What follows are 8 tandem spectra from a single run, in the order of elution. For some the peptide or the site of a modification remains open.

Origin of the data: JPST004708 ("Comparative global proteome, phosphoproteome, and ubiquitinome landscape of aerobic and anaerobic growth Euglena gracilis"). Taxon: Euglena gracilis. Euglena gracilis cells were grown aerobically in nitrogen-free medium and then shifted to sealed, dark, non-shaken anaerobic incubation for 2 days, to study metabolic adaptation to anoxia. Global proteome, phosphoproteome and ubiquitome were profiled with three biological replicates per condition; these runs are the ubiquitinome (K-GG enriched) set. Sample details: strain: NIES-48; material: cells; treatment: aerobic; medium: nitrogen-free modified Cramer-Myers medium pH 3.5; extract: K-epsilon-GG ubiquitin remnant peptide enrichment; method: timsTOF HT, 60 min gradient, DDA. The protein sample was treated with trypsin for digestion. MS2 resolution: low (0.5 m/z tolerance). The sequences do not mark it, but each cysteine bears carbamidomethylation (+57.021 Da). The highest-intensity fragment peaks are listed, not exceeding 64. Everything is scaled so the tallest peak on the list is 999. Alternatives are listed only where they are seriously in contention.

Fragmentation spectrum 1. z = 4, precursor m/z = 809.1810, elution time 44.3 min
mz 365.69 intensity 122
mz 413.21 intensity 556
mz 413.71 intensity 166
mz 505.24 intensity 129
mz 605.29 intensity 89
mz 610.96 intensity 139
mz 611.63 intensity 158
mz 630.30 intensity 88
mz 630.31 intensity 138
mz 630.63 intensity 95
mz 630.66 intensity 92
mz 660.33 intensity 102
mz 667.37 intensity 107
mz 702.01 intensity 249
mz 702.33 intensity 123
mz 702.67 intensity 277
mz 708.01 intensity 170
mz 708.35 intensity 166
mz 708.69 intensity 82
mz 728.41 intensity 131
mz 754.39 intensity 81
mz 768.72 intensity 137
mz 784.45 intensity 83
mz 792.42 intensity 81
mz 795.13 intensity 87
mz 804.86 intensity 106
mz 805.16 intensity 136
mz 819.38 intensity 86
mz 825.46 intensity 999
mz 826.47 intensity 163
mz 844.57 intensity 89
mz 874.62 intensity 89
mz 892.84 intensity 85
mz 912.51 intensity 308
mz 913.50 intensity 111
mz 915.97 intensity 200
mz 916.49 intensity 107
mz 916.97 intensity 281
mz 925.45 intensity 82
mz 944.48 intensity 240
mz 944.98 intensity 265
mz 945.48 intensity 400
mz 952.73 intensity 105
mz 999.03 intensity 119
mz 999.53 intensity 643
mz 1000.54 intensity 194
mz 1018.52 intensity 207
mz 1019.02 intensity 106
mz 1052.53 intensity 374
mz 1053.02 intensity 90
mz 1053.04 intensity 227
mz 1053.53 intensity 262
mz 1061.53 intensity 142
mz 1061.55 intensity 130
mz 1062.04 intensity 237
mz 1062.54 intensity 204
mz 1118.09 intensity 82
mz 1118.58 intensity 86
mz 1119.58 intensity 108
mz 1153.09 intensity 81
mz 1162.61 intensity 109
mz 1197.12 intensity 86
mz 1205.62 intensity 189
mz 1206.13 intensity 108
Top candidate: no reliable match
Neutral mass: 3232.695 Da

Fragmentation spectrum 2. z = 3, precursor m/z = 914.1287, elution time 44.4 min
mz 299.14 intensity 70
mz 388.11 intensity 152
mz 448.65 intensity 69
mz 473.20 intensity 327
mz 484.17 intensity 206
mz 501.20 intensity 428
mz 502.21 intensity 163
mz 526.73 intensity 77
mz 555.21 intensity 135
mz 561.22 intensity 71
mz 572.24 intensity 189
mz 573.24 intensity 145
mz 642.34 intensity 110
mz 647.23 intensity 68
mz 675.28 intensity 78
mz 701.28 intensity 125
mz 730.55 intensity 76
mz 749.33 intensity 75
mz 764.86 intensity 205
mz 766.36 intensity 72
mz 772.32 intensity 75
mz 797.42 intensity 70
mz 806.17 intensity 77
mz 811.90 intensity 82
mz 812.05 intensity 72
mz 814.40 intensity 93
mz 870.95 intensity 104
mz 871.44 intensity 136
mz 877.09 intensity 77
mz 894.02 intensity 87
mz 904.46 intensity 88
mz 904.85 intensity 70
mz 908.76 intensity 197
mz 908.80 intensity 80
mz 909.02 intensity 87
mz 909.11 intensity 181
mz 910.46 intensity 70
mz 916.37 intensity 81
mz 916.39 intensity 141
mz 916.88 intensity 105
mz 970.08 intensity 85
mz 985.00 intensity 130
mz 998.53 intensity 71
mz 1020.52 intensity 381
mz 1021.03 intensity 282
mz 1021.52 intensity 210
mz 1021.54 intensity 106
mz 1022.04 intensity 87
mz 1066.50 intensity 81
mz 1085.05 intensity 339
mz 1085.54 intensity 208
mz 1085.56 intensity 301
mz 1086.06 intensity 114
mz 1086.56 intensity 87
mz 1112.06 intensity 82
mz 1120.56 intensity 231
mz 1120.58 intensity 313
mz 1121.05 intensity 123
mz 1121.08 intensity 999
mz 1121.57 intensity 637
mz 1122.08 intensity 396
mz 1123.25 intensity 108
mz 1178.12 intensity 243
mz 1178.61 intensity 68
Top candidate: SDANLAEADIIVVNGHEIKCIMATR [90%]
Chemical formula: C115H194N34O39S2
Calculated mass: 2739.3684 Da
Mass error: -1.5 ppm
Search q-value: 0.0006
Neutral mass: 2739.364 Da
Order not shown by the fragments: S1-N4, D9-I10, V13-H16, E17-R25
Peak labels: [(388.11, "b4"), (473.20, "a5"), (484.17, "b5-17"), (501.20, "b5"), (502.21, "b5 13C"), (555.21, "b6-17"), (561.22, "y9^2"), (572.24, "b6"), (647.23, "b13-18^2"), (701.28, "b7"), (764.86, "y13^2"), (772.32, "b8"), (814.40, "y14^2"), (871.44, "y15^2"), (985.00, "y17^2"), (1020.52, "y18^2"), (1066.50, "b20-18^2"), (1085.05, "y19^2"), (1121.08, "y20^2"), (1121.57, "y9")]

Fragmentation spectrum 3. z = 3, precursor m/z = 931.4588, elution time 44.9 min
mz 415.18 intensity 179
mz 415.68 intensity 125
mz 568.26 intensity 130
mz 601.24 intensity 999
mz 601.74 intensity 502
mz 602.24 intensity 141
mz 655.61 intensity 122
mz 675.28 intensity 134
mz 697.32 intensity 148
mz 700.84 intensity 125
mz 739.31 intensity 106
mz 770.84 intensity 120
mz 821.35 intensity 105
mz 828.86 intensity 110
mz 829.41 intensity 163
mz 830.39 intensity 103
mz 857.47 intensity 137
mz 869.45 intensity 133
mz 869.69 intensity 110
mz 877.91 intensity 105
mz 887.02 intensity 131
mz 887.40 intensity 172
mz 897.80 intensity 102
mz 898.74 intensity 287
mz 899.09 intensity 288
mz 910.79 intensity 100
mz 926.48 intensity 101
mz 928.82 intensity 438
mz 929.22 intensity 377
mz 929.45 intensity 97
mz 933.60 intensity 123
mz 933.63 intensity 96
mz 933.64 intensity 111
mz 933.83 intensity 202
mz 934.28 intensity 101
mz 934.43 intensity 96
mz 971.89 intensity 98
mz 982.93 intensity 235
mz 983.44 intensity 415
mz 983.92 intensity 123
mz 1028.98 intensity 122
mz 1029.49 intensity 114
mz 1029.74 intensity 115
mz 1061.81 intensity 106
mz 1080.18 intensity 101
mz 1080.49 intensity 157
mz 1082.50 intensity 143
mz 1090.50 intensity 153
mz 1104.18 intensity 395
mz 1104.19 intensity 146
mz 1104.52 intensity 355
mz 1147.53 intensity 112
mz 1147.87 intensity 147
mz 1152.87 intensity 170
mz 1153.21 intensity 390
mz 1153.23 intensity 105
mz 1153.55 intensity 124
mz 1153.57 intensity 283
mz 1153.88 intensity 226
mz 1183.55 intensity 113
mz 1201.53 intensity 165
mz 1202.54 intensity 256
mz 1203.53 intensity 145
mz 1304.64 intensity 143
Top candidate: APAFKATAVYDEEFVDIDLSDYKGK [90%]
Chemical formula: C128H190N28O42
Calculated mass: 2791.3592 Da
Mass error: -1.7 ppm
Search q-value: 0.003
Neutral mass: 2791.355 Da
Order not shown by the fragments: A1-A6, T7-V9, D11-E13, D16-K25
Peak labels: [(568.26, "b6-18 or b11^2"), (697.32, "y6 or b13^2"), (700.84, "y12^2"), (770.84, "b14^2"), (829.41, "y14^2 or a9"), (857.47, "b9"), (877.91, "b16^2 or y15-18^2"), (887.02, "y15^2"), (983.44, "b18-18^2 or b18-17^2"), (1104.18, "y19^2"), (1153.57, "y10")]

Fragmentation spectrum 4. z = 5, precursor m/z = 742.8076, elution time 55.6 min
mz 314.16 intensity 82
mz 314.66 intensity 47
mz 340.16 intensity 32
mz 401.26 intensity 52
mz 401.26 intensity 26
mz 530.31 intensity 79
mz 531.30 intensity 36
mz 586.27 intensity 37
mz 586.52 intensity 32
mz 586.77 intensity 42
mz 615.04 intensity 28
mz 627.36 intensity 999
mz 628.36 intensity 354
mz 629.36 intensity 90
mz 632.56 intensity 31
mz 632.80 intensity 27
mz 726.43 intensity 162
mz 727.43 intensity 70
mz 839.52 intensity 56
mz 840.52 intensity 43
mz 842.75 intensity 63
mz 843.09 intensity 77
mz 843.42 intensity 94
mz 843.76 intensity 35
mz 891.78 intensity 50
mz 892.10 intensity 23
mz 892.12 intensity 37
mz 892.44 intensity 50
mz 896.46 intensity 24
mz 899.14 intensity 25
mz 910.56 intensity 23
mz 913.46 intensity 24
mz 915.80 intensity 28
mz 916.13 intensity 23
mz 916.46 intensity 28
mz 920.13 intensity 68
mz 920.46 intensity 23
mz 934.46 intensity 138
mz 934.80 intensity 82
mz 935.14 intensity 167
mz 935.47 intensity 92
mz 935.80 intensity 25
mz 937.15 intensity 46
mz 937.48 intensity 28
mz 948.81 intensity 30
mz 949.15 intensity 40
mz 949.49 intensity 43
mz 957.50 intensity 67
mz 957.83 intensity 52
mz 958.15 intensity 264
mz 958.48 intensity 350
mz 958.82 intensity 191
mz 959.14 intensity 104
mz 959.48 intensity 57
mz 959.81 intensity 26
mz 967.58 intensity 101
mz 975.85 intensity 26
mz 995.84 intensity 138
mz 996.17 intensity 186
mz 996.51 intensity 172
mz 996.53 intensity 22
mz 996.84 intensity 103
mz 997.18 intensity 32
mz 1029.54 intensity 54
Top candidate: NPNALERFRVSEVFHGRLAM(ox)LAFAGALVPELLR [90%]
Chemical formula: C168H269N49O44S
Calculated mass: 3709.0039 Da
Mass error: -0.6 ppm
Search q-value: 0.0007
Neutral mass: 3709.002 Da
Order not shown by the fragments: N1-H15, G16-A24, L31-R33
Peak labels: [(314.16, "y5^2"), (401.26, "y3"), (530.31, "y4"), (531.30, "y4 13C"), (627.36, "y5"), (628.36, "y5 13C"), (726.43, "y6"), (727.43, "y6 13C"), (839.52, "y7"), (910.56, "y8"), (934.46, "b25^3"), (957.50, "y18^2"), (967.58, "y9"), (995.84, "b27^3"), (996.51, "b17-18^2")]

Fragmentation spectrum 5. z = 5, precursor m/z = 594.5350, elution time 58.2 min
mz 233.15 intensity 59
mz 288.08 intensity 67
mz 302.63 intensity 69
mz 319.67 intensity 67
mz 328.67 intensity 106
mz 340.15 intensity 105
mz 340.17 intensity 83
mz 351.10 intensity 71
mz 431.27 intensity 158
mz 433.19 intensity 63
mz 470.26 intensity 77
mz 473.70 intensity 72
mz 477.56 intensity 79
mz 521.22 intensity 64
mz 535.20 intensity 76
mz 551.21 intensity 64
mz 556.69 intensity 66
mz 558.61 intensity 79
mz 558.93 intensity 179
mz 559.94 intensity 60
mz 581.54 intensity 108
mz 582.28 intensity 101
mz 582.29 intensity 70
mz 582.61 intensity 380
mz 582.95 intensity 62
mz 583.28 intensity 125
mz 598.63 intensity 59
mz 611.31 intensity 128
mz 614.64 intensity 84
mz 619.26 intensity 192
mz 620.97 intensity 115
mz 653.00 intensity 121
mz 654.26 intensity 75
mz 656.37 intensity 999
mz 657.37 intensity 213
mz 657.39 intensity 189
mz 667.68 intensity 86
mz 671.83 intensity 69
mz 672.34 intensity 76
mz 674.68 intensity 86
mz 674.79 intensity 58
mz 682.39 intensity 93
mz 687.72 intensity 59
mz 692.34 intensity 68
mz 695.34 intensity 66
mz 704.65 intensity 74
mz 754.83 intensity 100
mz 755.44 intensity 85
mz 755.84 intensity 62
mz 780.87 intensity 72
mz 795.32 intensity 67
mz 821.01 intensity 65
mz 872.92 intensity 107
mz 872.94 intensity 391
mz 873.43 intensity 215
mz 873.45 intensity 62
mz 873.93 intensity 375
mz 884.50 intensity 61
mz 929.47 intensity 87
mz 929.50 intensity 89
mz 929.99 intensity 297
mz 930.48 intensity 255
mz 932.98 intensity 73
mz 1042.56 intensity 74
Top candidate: M(ox)RVSEVFHARLSMLAIVGSIVPELLGK [90%] / MRVSEVFHARLSM(ox)LAIVGSIVPELLGK [5%]
The fragments leave the site open.
Chemical formula: C133H226N36O36S2
Calculated mass: 2967.6402 Da
Mass error: -0.5 ppm
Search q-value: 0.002
Neutral mass: 2967.639 Da
Order not shown by the fragments: M1-E5, V6-M13, V17-I20, P22-K27
Peak labels (best match): [(328.67, "y6^2"), (558.93, "b14^3"), (582.61, "b15^3"), (619.26, "b5"), (656.37, "y6"), (657.37, "y6 13C"), (755.44, "y7"), (780.87, "b13^2"), (872.94, "b15^2"), (929.99, "b16^2")]

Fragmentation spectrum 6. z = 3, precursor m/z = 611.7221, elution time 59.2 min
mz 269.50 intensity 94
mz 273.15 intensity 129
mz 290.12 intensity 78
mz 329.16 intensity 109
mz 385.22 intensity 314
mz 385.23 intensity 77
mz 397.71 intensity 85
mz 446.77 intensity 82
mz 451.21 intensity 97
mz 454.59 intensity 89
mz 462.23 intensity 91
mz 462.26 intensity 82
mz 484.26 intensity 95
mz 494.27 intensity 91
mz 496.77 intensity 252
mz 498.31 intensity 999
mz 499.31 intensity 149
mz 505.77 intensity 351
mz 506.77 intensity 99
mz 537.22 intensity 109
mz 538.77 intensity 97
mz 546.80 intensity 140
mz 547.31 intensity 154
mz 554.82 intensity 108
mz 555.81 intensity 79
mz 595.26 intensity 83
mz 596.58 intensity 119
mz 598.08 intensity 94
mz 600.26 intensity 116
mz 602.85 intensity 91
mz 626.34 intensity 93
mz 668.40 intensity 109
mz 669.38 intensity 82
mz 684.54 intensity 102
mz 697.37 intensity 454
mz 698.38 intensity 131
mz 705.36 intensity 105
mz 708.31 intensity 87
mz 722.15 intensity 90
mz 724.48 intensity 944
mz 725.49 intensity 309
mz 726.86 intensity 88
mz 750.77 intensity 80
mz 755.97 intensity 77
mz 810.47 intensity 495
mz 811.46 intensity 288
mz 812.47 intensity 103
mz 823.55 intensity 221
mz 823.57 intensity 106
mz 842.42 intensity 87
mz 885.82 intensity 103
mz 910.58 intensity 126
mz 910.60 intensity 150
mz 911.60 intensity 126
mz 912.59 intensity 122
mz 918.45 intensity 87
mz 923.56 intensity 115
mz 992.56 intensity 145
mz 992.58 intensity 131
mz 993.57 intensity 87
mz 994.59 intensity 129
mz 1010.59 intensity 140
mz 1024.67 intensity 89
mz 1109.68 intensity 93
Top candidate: not identified
Neutral mass: 1832.144 Da

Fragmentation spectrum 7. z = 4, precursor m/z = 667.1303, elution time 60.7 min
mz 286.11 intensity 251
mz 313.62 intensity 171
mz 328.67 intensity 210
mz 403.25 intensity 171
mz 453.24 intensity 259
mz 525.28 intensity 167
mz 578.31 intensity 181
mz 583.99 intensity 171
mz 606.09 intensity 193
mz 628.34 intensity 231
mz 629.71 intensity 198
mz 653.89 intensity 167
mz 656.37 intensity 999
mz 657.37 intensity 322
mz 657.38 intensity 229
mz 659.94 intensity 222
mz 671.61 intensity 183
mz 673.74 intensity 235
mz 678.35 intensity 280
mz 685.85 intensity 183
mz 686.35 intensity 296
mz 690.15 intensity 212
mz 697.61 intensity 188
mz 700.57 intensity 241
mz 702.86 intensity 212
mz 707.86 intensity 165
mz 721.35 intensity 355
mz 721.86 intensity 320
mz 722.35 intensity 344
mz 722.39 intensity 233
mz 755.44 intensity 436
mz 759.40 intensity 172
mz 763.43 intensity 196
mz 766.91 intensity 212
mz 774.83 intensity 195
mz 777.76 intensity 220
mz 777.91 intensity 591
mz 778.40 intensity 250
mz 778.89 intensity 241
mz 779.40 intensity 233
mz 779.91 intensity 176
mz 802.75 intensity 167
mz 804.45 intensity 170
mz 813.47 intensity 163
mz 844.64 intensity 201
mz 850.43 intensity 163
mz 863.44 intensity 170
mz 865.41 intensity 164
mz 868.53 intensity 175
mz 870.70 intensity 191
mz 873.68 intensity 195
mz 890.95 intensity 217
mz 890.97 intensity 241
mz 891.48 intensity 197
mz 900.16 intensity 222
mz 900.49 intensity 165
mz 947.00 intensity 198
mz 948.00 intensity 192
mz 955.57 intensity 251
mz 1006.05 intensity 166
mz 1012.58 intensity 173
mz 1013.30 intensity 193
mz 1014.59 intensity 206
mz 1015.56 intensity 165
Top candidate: VSEVFHARLSMLAIVGSIVPELLGK [90%]
Chemical formula: C122H205N31O33S
Calculated mass: 2664.5037 Da
Mass error: -4.3 ppm
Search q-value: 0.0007
Neutral mass: 2664.492 Da
Order not shown by the fragments: V1-R8, L9-L12, P20-K25
Peak labels: [(656.37, "y6"), (657.37, "y6 13C"), (685.85, "b12^2"), (721.35, "b13^2"), (755.44, "y7"), (777.91, "b14^2"), (868.53, "y8"), (870.70, "y17^2"), (955.57, "y9"), (1012.58, "y10")]

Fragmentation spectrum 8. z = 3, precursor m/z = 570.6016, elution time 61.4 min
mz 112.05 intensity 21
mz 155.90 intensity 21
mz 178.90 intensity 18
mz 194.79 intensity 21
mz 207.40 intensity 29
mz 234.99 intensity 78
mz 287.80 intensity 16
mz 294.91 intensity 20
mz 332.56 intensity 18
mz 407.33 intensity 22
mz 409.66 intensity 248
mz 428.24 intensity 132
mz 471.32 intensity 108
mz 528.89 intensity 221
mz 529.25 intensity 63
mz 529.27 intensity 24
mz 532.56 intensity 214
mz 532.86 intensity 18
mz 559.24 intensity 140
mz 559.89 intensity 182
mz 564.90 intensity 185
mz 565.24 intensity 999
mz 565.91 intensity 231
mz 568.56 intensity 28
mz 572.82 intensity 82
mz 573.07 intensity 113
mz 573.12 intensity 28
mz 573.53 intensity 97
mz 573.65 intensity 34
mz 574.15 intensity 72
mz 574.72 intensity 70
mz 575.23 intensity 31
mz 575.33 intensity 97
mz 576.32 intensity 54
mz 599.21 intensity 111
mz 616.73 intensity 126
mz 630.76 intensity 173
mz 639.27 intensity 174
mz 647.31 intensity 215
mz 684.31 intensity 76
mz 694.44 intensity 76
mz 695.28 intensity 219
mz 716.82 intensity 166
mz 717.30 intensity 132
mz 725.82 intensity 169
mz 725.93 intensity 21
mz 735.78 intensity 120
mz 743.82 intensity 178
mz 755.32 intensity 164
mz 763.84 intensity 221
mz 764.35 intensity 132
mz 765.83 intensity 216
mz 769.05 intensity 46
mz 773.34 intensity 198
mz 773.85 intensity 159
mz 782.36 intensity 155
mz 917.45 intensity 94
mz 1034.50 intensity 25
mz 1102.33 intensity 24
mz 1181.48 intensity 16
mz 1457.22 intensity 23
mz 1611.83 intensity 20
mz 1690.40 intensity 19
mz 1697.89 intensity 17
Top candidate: unidentified
Neutral mass: 1708.783 Da